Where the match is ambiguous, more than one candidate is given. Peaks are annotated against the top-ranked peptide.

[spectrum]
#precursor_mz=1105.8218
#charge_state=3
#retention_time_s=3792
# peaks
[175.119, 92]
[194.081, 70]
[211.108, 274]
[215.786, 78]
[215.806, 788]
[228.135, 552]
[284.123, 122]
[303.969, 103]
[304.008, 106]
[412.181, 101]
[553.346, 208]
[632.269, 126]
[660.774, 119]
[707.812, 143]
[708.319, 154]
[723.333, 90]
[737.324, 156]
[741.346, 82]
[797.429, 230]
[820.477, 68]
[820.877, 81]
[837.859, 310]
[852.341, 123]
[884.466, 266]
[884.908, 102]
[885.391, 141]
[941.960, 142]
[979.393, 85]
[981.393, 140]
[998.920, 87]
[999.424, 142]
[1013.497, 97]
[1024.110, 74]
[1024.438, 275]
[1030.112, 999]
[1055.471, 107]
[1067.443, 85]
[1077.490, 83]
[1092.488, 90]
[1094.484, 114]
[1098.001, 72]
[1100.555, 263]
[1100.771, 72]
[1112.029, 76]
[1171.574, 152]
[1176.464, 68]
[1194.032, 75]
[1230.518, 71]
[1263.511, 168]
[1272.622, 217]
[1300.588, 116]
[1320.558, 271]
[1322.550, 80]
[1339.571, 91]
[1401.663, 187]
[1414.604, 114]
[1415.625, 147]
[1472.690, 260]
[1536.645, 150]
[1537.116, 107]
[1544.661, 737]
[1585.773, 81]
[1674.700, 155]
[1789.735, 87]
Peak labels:
  175.119 y1
  211.108 b2-NH3
  228.135 b2
  284.123 int. PGE
  412.181 int. QPGE
  632.269 y11^2
  660.774 y12^2
  737.324 y6
  837.859 y15^2
  852.341 y7
  981.393 y8
  998.920 y18^2
  999.424 y18^2 iso1
  1030.112 y27^3
  1055.471 y19^2
  1112.029 y20^2
  1263.511 y11
  1320.558 y12
  1544.661 y27^2
  1674.700 y15
Candidates, best first:
#1 VQPGEQC(cam)MYILHANPEQGPGQEDSN(deam)C(cam)VTR | moderate

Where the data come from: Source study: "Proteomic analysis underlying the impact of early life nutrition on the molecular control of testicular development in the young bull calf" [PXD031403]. Species: Bos taurus. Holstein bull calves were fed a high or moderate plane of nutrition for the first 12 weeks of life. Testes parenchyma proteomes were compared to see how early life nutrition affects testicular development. The sample: material: testes parenchyma. Proteins were proteolysed with trypsin. The instrument was Q Exactive, and the fragmentation method was HCD.